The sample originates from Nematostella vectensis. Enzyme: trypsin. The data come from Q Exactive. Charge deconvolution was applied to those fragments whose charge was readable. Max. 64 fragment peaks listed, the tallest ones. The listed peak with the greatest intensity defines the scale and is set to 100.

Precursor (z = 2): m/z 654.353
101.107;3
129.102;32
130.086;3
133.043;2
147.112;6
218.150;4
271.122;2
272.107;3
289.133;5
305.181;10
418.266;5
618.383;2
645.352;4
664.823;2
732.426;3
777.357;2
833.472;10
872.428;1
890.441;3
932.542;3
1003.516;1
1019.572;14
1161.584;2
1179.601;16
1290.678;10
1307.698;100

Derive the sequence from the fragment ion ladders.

For the precursor at m/z 654.353 in charge state 2+, the neutral mass is 1306.691 Da.

y fragments, read from the C-terminus, starting with one water and one proton (19.018):
y1 147.112: +128.094 = K
y2 218.150: +71.038 = A
y3 305.181: +87.031 = S
y4 418.266: +113.085 = L/I
y6 618.383: +200.117 = a gap that may be L/I + S, or T + V (this step gives no order)
y7 732.426: +114.043 = N
y8 833.472: +101.046 = T
y9 932.542: +99.070 = V
y10 1019.572: +87.030 = S
y11 1179.601: +160.029 = C(+57.02)
Whole peptide (MH+) minus the last y ion: 128.10 = K

b-ion series, N-terminus onward, starting at 1.007 (a proton):
b2 289.133: +288.126 = a gap that may be C(+57.02) + K (this step gives no order)
b? 777.357: +488.224 = an open gap
b? 890.441: +113.084 = L/I
b? 1003.516: +113.075 = L/I
b? 1161.584: +158.068 = a gap that may be A + S, or G + T (this step gives no order)
From the final b ion to the full peptide (MH+, water subtracted): 128.10 = K

Across the two ladders, b 777.357 to the complement of y 618.383: 87.03 = S

Sequence matched: KC[Carbamidomethyl]SVTNSIISAK (theoretical mass 1306.691 Da). The ladders do not distinguish L from I.

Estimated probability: 99%
Peak assignments: a1 = 101.107; y1-H2O = 129.102; y1-NH3 = 130.086; C(cam) immonium = 133.043; y1 = 147.112; y2 = 218.150; b2-H2O = 271.122; b2-NH3 = 272.107; b2 = 289.133; y3 = 305.181; y4 = 418.266; y6 = 618.383; parent-H2O++ = 645.352; y7 = 732.426; b7 = 777.357; y8 = 833.472; b8-H2O = 872.428; b8 = 890.441; y9 = 932.542; b9 = 1003.516; y10 = 1019.572; b11 = 1161.584; y11 = 1179.601; parent = 1307.698